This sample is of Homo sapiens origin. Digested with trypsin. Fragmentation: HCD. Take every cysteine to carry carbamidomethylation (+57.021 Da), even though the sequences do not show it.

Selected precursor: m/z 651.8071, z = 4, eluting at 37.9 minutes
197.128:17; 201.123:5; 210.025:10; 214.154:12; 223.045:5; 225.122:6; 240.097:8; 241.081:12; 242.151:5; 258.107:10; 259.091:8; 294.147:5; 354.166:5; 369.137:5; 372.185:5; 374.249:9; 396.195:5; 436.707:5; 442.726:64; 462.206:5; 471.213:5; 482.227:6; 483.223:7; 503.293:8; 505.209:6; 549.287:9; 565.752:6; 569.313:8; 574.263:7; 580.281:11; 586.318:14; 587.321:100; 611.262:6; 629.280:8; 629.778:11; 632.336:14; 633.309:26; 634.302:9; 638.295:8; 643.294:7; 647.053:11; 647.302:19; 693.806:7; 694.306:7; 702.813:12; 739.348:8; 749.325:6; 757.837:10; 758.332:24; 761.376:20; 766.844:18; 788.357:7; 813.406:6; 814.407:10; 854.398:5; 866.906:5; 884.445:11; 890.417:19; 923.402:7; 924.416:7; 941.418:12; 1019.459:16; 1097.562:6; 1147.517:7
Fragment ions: 374.25 -> y3 +ARK; 503.29 -> y4 +E; 632.34 -> y5 +E; 761.38 -> y6 +E; 890.42 -> y7 +E; 1019.46 -> y8 +E; 1147.52 -> y9 +Q; 574.26 -> y9^2; 638.30 -> y10^2 +Q; 702.81 -> y11^2 +E; 766.84 -> y12^2 +Q; 866.91 -> y14^2 +SL; 242.15 -> b2 +QL; 629.28 -> b5 +EEE; 372.19 -> y6-H2O^2; 436.71 -> y7-H2O^2; 565.75 -> y9-NH3^2; 629.78 -> y10-NH3^2; 693.81 -> y11-H2O^2; 694.31 -> y11-NH3^2; 757.84 -> y12-H2O^2; 758.33 -> y12-NH3^2; 225.12 -> b2-NH3; 354.17 -> b3-NH3; 482.23 -> b4-H2O; 611.26 -> b5-H2O; 739.35 -> b6-H2O; 854.40 -> b7-NH3; 941.42 -> b8-NH3; 471.21 -> b8-NH3^2; 214.15 -> a2; 647.05 -> parent-H2O^4; 647.30 -> parent-NH3^4; 201.12 -> SL internal; 240.10 -> QE-H2O internal; 241.08 -> EE-H2O internal; 258.11 -> QE internal; 259.09 -> EE internal
Interpretation: QLEEEKNSLQEQQEEEEEARK with an M+1 precursor
Probability correct: 90%
Mods: none | Chemical formula: C105H171N31O46 | Protein: Myosin-10 (MYH10, P35580) | Order not shown by the fragments: Q1-L2, K6-N7, S8-L9, A19-K21